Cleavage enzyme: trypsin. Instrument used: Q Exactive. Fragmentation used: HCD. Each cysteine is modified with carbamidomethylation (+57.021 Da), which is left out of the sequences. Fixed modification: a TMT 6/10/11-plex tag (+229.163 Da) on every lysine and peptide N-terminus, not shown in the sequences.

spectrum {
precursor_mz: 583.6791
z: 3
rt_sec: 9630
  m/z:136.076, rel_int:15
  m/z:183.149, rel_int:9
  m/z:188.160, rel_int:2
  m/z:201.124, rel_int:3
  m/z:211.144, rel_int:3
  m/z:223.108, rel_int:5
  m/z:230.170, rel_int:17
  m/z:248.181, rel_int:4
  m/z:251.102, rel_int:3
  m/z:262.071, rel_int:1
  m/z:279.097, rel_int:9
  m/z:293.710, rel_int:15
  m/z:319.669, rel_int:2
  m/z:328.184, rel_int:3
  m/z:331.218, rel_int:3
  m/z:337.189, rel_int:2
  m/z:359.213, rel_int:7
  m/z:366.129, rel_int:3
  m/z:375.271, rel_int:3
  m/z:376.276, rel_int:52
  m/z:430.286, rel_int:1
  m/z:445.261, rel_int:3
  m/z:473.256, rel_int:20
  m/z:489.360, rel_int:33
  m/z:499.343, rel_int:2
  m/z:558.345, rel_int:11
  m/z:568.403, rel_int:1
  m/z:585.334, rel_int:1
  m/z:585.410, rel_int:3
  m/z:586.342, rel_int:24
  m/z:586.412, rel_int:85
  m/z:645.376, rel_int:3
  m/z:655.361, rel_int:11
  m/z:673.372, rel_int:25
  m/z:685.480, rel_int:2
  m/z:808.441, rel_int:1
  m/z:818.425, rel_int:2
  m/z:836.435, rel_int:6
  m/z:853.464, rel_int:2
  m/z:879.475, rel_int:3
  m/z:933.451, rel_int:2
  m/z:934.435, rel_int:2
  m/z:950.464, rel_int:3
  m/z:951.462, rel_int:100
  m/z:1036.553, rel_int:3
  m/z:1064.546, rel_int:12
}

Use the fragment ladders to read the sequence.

From precursor m/z 583.6791 and charge 3+, the neutral mass comes to 1748.015 Da.

y ladder, read from the C-terminal end, beginning with water plus a proton (19.018):
y1 376.276: +357.258 = K(+229.16)
y2 489.360: +113.084 = L/I
y3 586.412: +97.052 = P
y4 685.480: +99.068 = V
End of the y ladder to MH+: 1063.54 = a gap that this step does not resolve

Take a proton (1.007) as the start and read the b series from the N-terminus:
b1 359.213: +358.206 = E with the terminal +229.16
b2 473.256: +114.043 = N
b3 586.342: +113.086 = L/I
b4 673.372: +87.030 = S
b5 836.435: +163.063 = Y
b6 951.462: +115.027 = D
b7 1064.546: +113.084 = L/I

The match is the peptide ENLSYDLVPLK. Its calculated mass is 1748.013 Da. The mass differences alone cannot distinguish L from I.

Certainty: secure
Assigned peaks: [(136.08, "immonium Y"), (183.15, "int(PL-CO)"), (201.12, "int(LS)"), (211.14, "int(PL)"), (223.11, "int(SY-CO)"), (230.17, "cleaved tag"), (251.10, "int(SY)"), (279.10, "int(YD)"), (293.71, "y3++"), (328.18, "int(DLV)"), (331.22, "a1+"), (359.21, "b1+"), (366.13, "int(SYD)"), (376.28, "y1+"), (445.26, "a2+"), (473.26, "b2+"), (489.36, "y2+"), (558.35, "a3+"), (568.40, "y3-H2O+"), (586.34, "b3+"), (586.41, "y3+"), (645.38, "a4+"), (655.36, "b4-H2O+"), (673.37, "b4+"), (685.48, "y4+"), (808.44, "a5+"), (818.43, "b5-H2O+"), (836.44, "b5+"), (933.45, "b6-H2O+"), (934.44, "b6-NH3+"), (951.46, "b6+"), (1036.55, "a7+"), (1064.55, "b7+")]